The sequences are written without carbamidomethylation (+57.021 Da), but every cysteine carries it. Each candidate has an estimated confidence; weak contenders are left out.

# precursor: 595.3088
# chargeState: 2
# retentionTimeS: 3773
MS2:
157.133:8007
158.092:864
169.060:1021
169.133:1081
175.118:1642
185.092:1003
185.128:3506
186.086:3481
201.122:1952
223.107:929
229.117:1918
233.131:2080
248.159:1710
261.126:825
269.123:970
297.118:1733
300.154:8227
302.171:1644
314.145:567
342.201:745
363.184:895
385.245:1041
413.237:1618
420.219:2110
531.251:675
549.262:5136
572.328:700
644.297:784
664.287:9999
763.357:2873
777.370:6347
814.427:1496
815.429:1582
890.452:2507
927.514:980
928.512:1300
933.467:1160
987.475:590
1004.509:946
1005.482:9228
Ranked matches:
- AIDLIDETGSR | almost certain
PTMs: none | Elemental formula: C49H84N14O20 | Theoretical neutral mass: 1188.5986 Da | Precursor mass error: +3.7 ppm | Intensity explained: 69% | Cleavages seen: 7 of 10 | Neutral mass: 1188.603 Da | Order not shown by the fragments: A1-I2, T8-S10
Peak labels: 157.133 [a2], 158.092 [y1-NH3], 175.118 [y1], 185.128 [b2], 201.122 [int ID-CO], 229.117 [int ID], 300.154 [b3], 342.201 [int IDL], 385.245 [a4], 413.237 [b4], 420.219 [y4], 531.251 [y5-H2O], 549.262 [y5], 664.287 [y6], 777.370 [y7], 890.452 [y8], 987.475 [y9-H2O], 1005.482 [y9]

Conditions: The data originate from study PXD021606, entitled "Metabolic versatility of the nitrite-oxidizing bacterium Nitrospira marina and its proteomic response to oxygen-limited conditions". Material from Nitrospira marina Nb-295 was analysed. Sample conditions: strain: Nb-295; material: cells. The digest was prepared with trypsin. Instrument for these spectra: Q Exactive.